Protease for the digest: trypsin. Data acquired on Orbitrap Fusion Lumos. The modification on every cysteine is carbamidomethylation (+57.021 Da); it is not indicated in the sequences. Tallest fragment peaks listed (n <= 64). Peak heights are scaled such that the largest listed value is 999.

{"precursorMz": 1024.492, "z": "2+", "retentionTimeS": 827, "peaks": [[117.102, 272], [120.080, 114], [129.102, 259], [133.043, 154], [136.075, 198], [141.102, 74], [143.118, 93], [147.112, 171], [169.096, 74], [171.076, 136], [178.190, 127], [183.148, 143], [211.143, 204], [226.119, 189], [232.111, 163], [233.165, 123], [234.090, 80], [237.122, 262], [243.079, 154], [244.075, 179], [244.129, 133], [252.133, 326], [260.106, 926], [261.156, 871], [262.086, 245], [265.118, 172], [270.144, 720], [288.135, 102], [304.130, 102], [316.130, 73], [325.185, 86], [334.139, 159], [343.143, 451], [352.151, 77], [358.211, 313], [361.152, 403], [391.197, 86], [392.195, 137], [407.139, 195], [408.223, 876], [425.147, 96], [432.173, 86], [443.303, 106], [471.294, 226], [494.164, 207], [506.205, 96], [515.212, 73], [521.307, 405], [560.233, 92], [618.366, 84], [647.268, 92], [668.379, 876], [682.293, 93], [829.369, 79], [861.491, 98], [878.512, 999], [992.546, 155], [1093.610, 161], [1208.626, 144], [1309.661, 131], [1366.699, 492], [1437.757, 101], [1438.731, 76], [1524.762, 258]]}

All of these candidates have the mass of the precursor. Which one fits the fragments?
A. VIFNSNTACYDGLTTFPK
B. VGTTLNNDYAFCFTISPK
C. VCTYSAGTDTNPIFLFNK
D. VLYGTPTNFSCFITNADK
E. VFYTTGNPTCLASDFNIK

Candidate C.

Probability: 99%
Matched peaks:
- 120.08: imm F
- 129.10: y1-18
- 133.04: imm C(cam)
- 136.08: imm Y
- 147.11: y1
- 183.15: PI-28 internal
- 211.14: PI internal
- 232.11: a2
- 234.09: CT-28 internal
- 237.12: TY-28 internal
- 244.08: CT-18 internal
- 244.13: y2-17
- 260.11: b2
- 261.16: y2
- 262.09: CT internal
- 265.12: TY internal
- 325.19: NPI internal
- 334.14: TYS-18 internal
- 343.14: b3-18
- 352.15: TYS internal
- 358.21: PIF internal
- 361.15: b3
- 391.20: y3-17
- 407.14: CTY-18 internal
- 408.22: y3
- 425.15: CTY internal
- 432.17: TDTN internal
- 471.29: PIFL internal
- 506.21: b4-18
- 521.31: y4
- 618.37: PIFLF internal
- 668.38: y5
- 682.29: b6
- 861.49: y7-17
- 878.51: y7
- 992.55: y8
- 1093.61: y9
- 1208.63: y10
- 1309.66: y11
- 1366.70: y12
- 1524.76: y14